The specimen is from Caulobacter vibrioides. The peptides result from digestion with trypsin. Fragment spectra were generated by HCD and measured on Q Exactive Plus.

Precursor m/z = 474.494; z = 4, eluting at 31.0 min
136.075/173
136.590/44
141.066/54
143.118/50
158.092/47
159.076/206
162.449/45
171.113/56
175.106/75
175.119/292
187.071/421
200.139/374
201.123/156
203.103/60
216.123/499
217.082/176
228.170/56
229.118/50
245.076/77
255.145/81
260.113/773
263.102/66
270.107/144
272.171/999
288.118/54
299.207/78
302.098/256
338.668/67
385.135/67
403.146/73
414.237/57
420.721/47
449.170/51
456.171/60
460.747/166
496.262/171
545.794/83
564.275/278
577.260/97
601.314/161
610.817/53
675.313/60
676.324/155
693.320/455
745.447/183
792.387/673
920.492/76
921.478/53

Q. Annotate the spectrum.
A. 136.075 [imm(Y)], 136.590 [y2++], 143.118 [int VA-CO], 158.092 [y1-NH3], 159.076 [int AD-CO], 171.113 [int VA], 175.119 [y1], 187.071 [int AD], 200.139 [int KA], 201.123 [int EV-CO], 217.082 [int DE-CO], 228.170 [b2], 229.118 [int EV], 245.076 [int DE], 255.145 [y2-NH3], 263.102 [int DF], 272.171 [y2], 299.207 [b3], 338.668 [b6++], 414.237 [b4], 460.747 [y7++], 496.262 [y8++], 545.794 [y9++], 564.275 [y4], 601.314 [y10-H2O++], 675.313 [y5-H2O], 676.324 [b6], 693.320 [y5], 792.387 [y6], 920.492 [y7]

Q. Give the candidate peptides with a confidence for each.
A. VKADFDEVAKVEYEPR
Match confidence: 0.99